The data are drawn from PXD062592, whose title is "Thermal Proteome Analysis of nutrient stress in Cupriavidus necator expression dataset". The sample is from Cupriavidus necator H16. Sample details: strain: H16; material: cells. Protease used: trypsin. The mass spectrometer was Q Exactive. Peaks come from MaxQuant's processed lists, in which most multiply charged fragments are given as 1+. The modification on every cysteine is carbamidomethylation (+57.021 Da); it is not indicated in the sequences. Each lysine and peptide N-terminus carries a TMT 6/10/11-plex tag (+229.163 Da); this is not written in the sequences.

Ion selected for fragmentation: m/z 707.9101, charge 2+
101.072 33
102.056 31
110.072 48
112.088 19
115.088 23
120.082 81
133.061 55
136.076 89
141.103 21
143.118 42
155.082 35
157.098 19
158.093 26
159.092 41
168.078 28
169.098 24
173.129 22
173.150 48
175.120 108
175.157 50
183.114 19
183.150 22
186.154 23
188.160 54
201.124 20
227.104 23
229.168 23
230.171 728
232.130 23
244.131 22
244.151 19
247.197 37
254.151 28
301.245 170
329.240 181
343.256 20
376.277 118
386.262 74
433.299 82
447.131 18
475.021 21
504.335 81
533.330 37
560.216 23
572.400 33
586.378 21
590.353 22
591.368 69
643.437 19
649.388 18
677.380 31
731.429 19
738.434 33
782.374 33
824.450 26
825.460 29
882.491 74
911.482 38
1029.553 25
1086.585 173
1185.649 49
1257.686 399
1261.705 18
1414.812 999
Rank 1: VGFGSFSAGK (firm, 99%)
Modifications: only the fixed ones | Theoretical neutral mass: 1413.8022 Da | Error: +2.4 ppm | Explained intensity: 64% | Protein match: DNA-binding protein HU family (hupB3, Q0K1U9) | Organism: Cupriavidus necator | Neutral mass: 1413.806 Da | Specificity: one end was not made by the enzyme
Annotation: F immonium (120.08) | cleaved tag (230.17) | a1 (301.25) | b1 (329.24) | y1 (376.28) | b2 (386.26) | y2 (433.30) | y3 (504.34) | b3 (533.33) | b4 (590.35) | y4 (591.37) | a5 (649.39) | b5 (677.38) | y5 (738.43) | b6 (824.45) | y6 (825.46) | y7 (882.49) | b7 (911.48) | y8 (1029.55) | y9 (1086.59) | p (1414.81)